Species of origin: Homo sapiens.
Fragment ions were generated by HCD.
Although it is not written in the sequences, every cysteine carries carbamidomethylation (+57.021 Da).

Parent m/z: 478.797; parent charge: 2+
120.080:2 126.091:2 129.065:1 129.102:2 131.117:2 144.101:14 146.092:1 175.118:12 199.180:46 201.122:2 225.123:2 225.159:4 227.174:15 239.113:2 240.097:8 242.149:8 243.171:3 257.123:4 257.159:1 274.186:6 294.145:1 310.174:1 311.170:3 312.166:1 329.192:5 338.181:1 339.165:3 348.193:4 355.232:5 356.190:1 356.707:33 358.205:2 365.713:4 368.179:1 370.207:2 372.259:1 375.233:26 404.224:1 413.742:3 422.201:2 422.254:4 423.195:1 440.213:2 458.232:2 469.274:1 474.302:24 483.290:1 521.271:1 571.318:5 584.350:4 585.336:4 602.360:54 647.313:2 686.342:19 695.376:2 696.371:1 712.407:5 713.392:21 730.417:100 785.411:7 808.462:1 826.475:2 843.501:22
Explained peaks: 730.417 y_6, 602.360 y_5, 199.180 a_2, 356.707 y_6-H2O^2+, 375.233 y_3, 474.302 y_4, 843.501 y_7, 713.392 y_6-NH3, 227.174 b_2, 175.118 y_1, 242.149 int LQ, 274.186 y_2, 712.407 y_6-H2O, 355.232 b_3, 585.336 y_5-NH3, 257.123 int QQ, 422.254 y_7^2+, 365.713 y_6^2+, 584.350 y_5-H2O, 413.742 y_7-NH3^2+, 826.475 y_7-NH3, 370.207 int LQQ, 201.122 int VT, 358.205 y_3-NH3, 257.159 y_2-NH3, 483.290 b_4, 356.190 int QQV, 469.274 int LQQV
Call: ILQQVTVR (confidence 99%)
Theoretical neutral mass: 955.5815 Da | Bond coverage: 7 of 7 | Protein: Endophilin-A1 (SH3GL2, Q99962) | Protein positions: 232-239 | Neutral mass: 955.579 Da | Order not shown by the fragments: none